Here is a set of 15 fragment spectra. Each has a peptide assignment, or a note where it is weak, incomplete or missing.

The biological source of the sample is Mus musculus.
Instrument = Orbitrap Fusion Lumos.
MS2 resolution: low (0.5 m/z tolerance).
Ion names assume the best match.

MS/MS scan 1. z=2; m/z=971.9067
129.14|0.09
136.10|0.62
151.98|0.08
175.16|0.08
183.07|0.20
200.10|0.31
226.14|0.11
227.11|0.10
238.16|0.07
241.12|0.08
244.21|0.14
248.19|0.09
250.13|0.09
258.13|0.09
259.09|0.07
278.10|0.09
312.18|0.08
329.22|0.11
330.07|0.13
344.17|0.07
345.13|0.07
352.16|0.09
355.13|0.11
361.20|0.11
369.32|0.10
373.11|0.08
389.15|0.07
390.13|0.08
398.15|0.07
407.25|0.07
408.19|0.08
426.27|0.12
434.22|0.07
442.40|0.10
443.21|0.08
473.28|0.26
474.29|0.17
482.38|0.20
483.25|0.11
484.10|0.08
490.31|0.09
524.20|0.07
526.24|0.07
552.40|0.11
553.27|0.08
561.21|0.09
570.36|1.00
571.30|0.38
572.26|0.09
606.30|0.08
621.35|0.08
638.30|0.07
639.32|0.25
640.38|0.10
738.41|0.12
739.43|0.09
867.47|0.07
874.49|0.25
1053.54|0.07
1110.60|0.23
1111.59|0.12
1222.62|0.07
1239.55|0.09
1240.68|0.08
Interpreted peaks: 129.14 is y(1)-H2O; 136.10 is immonium Y; 183.07 is b(2)-NH3; 200.10 is b(2); 248.19 is y(2); 312.18 is b(3)-NH3; 329.22 is b(3); 426.27 is b(4)-NH3; 434.22 is y(8)-H3PO4²⁺; 473.28 is y(4); 552.40 is y(5)-H2O; 570.36 is y(5); 571.30 is y(5) 13C; 606.30 is b(5); 639.32 is y(6)-H3PO4; 640.38 is y(6)-H3PO4 13C; 738.41 is y(7)-H3PO4; 867.47 is y(8)-H3PO4; 1053.54 is y(10)-H3PO4; 1110.60 is y(11)-H3PO4; 1111.59 is y(11)-H3PO4 13C; 1239.55 is y(12)-H3PO4; 1240.68 is y(12)-H3PO4 13C
Hits:
#1 AQENYEGGEEVS[Phospho]PPQTK [99%]
Mods: phosphorylation on S12
Theoretical neutral mass: 1941.7993 Da
Mass error: -0.2 ppm
Organism: Mus musculus

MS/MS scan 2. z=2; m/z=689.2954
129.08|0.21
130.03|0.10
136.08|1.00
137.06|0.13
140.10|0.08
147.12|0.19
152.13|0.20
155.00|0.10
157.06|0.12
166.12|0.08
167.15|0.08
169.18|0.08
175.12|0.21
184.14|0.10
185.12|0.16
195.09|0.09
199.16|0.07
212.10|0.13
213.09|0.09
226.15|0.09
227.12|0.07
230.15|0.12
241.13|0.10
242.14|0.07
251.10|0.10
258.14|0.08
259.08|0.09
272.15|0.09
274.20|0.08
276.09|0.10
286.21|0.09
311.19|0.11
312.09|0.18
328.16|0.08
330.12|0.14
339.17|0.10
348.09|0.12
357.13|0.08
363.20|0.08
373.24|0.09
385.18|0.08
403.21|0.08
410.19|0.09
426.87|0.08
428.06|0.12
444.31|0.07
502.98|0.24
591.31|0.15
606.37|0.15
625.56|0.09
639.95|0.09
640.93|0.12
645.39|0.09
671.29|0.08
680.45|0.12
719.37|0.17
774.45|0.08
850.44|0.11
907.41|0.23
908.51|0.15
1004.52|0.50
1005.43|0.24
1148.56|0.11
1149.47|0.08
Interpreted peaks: 157.06 is y(1)-H2O; 175.12 is y(1); 212.10 is b(2)-H2O; 230.15 is b(2); 258.14 is y(2)-H2O; 276.09 is y(2); 357.13 is b(4)-NH3; 363.20 is y(3); 502.98 is y(8)²⁺; 606.37 is y(4); 625.56 is y(11)²⁺; 680.45 is precursor-H2O²⁺; 719.37 is y(5); 850.44 is y(6); 907.41 is y(7); 908.51 is y(7) 13C; 1004.52 is y(8); 1005.43 is y(8) 13C; 1148.56 is y(10); 1149.47 is y(10) 13C
Hits:
#1 QTGSPGMIY[Phospho]STR [95%]
Mods: phosphorylation on Y9
Theoretical neutral mass: 1376.5796 Da
Mass error: -2.4 ppm
Organism: Mus musculus

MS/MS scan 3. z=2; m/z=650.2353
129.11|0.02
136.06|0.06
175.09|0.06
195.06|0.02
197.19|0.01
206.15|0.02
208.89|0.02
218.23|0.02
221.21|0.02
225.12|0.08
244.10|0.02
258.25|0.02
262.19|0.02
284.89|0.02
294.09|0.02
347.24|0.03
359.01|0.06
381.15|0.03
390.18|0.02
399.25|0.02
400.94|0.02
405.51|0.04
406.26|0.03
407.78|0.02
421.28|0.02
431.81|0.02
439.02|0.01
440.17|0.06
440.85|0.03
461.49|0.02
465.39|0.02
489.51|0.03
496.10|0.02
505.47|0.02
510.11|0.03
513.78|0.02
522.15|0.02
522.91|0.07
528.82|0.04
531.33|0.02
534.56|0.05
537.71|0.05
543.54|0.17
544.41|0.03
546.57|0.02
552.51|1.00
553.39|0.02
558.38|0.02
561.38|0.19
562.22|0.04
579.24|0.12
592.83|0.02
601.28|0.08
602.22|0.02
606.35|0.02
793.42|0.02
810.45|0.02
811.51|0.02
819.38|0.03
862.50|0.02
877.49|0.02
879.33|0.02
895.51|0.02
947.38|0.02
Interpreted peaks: none made
Hits: unassigned

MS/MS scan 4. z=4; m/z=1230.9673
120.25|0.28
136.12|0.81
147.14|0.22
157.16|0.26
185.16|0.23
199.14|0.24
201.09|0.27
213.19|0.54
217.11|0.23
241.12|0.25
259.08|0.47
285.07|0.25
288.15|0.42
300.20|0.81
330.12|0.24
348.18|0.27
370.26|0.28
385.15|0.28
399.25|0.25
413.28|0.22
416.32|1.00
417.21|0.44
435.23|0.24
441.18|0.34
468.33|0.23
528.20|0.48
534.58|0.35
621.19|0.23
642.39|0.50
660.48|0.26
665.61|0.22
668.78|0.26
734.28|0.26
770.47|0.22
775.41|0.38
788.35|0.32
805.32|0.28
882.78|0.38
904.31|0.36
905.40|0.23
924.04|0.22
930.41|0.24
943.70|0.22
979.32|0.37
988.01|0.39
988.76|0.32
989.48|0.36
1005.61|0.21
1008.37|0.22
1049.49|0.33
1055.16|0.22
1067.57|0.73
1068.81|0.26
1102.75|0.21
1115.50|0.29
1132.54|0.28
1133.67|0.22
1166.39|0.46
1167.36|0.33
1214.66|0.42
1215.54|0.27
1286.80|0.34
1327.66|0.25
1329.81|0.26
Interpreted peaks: none made
Hits: no confident match

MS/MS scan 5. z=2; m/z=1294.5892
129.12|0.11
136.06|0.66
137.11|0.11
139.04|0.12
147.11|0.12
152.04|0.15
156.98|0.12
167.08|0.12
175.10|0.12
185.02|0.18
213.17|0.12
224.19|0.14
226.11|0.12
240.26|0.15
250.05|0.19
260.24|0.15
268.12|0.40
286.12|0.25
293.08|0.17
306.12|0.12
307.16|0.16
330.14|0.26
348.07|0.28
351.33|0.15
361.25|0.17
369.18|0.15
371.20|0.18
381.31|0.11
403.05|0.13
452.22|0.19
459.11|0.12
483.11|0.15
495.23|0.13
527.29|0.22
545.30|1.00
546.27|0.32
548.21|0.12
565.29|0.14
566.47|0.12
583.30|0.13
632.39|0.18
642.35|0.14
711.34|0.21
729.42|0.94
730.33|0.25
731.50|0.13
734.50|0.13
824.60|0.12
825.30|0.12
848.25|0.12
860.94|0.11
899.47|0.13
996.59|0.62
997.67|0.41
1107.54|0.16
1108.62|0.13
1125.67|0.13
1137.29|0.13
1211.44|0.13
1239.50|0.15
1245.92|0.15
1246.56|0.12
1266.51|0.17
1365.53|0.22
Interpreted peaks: 129.12 is y(1)-H2O; 147.11 is y(1); 167.08 is b(2)-H3PO4; 224.19 is b(3)-H3PO4; 260.24 is y(2); 361.25 is y(3); 527.29 is y(5)-H2O; 545.30 is y(5); 546.27 is y(5) 13C; 583.30 is b(7)-H3PO4; 632.39 is y(6); 729.42 is y(7); 730.33 is y(7) 13C; 899.47 is y(9); 996.59 is y(10); 997.67 is y(10) 13C; 1125.67 is y(11); 1266.51 is b(13)-H3PO4; 1365.53 is b(14)-H3PO4
Hits:
#1 S[Phospho]PGSGSQSSGWHEVEPGLPSPSTLK [70%]
#2 SPGSGSQSS[Phospho]GWHEVEPGLPSPSTLK [10%]
#3 SPGSGS[Phospho]QSSGWHEVEPGLPSPSTLK [5%]
#4 SPGS[Phospho]GSQSSGWHEVEPGLPSPSTLK [5%]
The fragments leave the site open.
Organism: Mus musculus

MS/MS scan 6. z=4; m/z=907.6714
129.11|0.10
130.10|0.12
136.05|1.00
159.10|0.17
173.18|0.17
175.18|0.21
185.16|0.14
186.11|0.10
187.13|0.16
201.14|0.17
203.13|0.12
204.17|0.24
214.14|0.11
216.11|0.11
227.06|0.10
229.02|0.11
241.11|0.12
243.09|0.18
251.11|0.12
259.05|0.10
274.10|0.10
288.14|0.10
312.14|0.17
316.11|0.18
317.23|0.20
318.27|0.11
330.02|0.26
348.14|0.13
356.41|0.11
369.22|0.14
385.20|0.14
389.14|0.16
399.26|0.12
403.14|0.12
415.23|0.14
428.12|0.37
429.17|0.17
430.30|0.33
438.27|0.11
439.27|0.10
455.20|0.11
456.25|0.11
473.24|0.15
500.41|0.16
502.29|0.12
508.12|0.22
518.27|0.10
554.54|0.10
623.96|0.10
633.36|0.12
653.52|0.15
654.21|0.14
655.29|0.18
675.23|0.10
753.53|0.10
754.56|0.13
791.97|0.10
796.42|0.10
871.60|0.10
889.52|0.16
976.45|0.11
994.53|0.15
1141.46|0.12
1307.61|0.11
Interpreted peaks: none made
Hits: none found

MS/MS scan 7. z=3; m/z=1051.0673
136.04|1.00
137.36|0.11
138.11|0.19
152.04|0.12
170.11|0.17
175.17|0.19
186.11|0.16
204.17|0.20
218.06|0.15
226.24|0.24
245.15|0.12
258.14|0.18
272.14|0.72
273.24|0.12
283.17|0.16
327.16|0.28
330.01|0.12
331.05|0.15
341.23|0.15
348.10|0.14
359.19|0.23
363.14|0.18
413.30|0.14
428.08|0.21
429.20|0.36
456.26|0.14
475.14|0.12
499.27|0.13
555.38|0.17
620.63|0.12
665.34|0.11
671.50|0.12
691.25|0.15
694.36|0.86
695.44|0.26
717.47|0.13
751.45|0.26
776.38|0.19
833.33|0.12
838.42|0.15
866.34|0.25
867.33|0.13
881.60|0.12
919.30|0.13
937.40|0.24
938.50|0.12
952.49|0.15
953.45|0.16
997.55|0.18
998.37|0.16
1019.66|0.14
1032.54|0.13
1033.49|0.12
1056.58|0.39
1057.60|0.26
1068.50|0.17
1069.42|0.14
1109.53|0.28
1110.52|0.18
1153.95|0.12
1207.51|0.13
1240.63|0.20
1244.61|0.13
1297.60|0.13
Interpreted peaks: none made
Hits: unidentified

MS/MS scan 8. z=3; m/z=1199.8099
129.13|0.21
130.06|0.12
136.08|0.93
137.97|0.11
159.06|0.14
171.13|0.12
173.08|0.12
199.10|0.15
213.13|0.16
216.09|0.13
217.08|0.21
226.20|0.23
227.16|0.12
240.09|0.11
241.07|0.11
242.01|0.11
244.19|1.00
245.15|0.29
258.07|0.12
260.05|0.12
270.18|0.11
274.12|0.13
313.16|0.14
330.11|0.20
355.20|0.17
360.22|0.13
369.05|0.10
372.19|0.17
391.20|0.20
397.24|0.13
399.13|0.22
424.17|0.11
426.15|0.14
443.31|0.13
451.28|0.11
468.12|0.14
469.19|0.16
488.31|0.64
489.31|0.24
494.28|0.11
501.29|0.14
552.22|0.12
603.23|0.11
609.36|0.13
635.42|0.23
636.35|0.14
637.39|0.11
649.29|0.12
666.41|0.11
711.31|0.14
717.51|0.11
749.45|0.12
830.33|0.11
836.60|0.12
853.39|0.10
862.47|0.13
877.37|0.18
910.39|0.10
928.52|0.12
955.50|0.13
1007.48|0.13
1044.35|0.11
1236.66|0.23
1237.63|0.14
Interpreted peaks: none made
Hits: unidentified

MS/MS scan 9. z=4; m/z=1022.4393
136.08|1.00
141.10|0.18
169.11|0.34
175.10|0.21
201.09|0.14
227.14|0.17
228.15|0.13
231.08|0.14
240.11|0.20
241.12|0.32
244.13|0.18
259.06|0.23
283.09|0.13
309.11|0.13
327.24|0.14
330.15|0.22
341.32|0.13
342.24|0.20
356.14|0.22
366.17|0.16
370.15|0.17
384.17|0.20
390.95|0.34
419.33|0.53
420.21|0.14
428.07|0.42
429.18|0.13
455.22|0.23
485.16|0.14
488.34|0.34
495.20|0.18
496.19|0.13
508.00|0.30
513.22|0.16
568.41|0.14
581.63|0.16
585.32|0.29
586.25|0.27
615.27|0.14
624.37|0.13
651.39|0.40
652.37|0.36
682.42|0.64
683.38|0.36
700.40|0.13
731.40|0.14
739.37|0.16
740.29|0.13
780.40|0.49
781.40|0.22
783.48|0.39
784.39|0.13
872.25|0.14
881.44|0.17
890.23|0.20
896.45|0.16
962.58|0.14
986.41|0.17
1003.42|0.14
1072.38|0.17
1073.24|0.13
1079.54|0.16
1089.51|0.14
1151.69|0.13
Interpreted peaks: none made
Hits: no reliable match

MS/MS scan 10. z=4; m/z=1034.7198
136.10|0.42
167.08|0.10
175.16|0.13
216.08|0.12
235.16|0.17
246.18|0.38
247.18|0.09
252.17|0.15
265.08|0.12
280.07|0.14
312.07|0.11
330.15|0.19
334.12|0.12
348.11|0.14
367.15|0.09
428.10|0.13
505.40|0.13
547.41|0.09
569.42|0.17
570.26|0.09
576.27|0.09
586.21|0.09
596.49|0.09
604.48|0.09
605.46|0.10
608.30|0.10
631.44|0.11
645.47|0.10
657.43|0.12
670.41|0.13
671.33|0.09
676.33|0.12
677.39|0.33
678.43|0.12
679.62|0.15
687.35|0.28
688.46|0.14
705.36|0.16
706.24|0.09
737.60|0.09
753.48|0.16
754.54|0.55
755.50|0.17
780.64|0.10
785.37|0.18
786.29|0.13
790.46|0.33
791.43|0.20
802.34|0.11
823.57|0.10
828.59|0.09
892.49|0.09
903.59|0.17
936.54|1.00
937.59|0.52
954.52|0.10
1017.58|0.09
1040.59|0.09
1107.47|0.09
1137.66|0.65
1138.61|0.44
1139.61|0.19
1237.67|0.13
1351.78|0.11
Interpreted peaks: none made
Hits: not identified

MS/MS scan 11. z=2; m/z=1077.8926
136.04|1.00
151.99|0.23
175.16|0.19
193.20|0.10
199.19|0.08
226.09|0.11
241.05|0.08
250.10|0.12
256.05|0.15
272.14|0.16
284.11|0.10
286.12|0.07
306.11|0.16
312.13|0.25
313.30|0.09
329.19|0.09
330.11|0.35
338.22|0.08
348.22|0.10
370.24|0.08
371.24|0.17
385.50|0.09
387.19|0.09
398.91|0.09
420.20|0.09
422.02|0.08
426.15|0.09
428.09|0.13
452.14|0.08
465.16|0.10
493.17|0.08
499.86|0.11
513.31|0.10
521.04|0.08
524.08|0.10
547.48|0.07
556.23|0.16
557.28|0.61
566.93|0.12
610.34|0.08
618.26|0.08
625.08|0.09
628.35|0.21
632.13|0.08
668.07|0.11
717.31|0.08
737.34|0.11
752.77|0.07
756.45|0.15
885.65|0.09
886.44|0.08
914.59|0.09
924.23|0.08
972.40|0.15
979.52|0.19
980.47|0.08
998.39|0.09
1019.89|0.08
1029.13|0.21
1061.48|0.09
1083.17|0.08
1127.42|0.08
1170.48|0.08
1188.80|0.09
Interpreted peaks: 175.16 is y(1); 272.14 is y(2); 284.11 is b(3)-H3PO4; 556.23 is a(5); 557.28 is y(5); 610.34 is y(6)-H2O; 628.35 is y(6); 737.34 is y(15)-H3PO4²⁺; 756.45 is y(8); 972.40 is y(10); 1029.13 is precursor-H3PO4²⁺; 1170.48 is y(12)-H2O
Hits:
#1 S[Phospho]DVDSSS[Phospho]ESESEGAAPSTPR [25%]
#2 S[Phospho]DVDSSSES[Phospho]ESEGAAPSTPR [20%]
#3 S[Phospho]DVDSS[Phospho]SESESEGAAPSTPR [15%]
#4 S[Phospho]DVDS[Phospho]SSESESEGAAPSTPR [10%]
The fragments leave the site open.

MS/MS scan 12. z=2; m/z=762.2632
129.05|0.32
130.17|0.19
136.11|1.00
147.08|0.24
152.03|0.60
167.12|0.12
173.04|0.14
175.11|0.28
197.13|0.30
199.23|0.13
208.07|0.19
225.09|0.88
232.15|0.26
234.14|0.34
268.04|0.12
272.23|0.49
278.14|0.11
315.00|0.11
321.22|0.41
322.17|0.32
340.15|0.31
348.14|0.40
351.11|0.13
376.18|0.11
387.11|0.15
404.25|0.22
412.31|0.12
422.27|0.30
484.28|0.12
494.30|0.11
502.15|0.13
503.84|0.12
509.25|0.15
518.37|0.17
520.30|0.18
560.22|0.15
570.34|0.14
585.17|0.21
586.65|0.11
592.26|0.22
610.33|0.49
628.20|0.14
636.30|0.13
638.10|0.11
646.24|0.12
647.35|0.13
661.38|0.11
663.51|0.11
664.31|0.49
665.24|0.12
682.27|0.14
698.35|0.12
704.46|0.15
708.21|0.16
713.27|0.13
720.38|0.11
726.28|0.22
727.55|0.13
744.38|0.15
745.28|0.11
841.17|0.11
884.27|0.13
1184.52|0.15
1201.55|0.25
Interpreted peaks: 129.05 is y(1)-H2O; 136.11 is immonium Y; 147.08 is y(1); 197.13 is a(2); 225.09 is b(2); 234.14 is y(2); 321.22 is y(3); 340.15 is b(3); 404.25 is y(4)-H3PO4; 502.15 is y(4); 665.24 is y(5); 682.27 is y(6)-H3PO4; 713.27 is precursor-H3PO4²⁺; 726.28 is b(7)-H2O; 744.38 is b(7); 841.17 is b(8)-H2O; 884.27 is y(8)-H3PO4; 1184.52 is y(10)
Hits:
#1 SHDSDDSDYT[Phospho]SSK [35%]
#2 SHDS[Phospho]DDSDYTSSK [30%]
#3 SHDSDDS[Phospho]DYTSSK [25%]
The fragments leave the site open.
Organism: Mus musculus

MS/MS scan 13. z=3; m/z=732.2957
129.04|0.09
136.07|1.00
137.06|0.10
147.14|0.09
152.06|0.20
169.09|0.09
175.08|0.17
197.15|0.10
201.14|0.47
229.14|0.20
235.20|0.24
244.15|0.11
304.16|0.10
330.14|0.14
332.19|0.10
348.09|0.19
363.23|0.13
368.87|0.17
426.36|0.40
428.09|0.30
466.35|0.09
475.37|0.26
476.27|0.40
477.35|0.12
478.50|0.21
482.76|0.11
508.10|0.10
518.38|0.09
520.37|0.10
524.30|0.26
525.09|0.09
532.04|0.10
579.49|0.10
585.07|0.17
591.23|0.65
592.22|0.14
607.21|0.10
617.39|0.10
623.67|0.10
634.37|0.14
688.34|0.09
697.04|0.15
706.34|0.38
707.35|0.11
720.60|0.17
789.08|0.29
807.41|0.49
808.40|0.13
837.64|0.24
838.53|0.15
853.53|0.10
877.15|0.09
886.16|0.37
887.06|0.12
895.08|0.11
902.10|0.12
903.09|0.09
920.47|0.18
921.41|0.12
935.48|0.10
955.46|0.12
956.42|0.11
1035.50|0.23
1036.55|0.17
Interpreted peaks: 175.08 is y(1); 201.14 is a(2); 229.14 is b(2); 363.23 is y(3); 476.27 is y(4); 477.35 is y(4) 13C; 518.38 is y(9)²⁺; 591.23 is y(5); 592.22 is y(5) 13C; 688.34 is y(6)-H2O; 706.34 is y(6); 707.35 is y(6) 13C; 807.41 is y(7); 808.40 is y(7) 13C; 920.47 is y(8); 921.41 is y(8) 13C; 935.48 is y(15)²⁺; 1035.50 is y(9); 1036.55 is y(9) 13C
Hits:
#1 VEPPHS[Phospho]S[Phospho]HEDLTDDLSTR [99%]
Mods: phosphorylation on S6 and phosphorylation on S7
Theoretical neutral mass: 2193.8617 Da
Mass error: +1.6 ppm
Organism: Mus musculus

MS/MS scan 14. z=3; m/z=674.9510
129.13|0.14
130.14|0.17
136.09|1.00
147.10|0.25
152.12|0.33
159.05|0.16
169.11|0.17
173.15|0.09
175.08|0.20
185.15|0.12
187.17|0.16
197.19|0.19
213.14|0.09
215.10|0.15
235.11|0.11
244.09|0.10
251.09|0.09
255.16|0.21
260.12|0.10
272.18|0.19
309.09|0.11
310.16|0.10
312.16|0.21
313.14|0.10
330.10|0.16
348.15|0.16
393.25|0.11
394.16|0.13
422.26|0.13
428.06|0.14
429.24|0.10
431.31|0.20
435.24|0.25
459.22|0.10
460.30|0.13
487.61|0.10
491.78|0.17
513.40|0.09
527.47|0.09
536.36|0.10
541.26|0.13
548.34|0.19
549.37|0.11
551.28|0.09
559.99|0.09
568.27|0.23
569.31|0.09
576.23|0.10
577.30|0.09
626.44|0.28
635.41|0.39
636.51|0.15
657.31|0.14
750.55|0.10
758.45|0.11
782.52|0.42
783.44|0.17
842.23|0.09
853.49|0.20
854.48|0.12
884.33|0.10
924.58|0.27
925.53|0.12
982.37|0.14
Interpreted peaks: 136.09 is immonium Y; 159.05 is b(2); 175.08 is y(1); 197.19 is b(4)²⁺; 255.16 is y(2)-NH3; 272.18 is y(2); 393.25 is b(4); 435.24 is y(3); 491.78 is b(9)-H2O²⁺; 548.34 is y(4); 635.41 is y(5); 636.51 is y(5) 13C; 782.52 is y(6); 783.44 is y(6) 13C; 853.49 is y(7); 854.48 is y(7) 13C; 884.33 is y(15)²⁺; 924.58 is y(8); 925.53 is y(8) 13C
Hits:
#1 ASPHS[Phospho]SGES[Phospho]VAAFSLYPR [50%]
#2 ASPHSS[Phospho]GES[Phospho]VAAFSLYPR [30%]
#3 ASPHS[Phospho]S[Phospho]GESVAAFSLYPR [15%]
The fragments leave the site open.
Organism: Mus musculus

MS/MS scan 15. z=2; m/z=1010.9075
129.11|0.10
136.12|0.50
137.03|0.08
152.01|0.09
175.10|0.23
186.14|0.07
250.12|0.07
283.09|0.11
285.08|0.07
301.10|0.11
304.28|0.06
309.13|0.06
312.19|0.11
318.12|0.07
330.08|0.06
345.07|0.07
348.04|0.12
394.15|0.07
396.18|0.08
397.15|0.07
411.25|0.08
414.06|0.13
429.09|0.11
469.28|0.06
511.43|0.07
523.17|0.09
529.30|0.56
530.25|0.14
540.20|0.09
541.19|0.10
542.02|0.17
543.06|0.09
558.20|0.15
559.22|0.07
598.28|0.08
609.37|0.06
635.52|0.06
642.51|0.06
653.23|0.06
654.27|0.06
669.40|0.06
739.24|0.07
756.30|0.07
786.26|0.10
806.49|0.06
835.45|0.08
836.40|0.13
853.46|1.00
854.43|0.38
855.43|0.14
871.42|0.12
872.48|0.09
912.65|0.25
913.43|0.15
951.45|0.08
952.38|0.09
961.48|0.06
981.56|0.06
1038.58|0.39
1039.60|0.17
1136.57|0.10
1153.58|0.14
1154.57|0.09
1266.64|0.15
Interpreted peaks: none made
Hits: not identified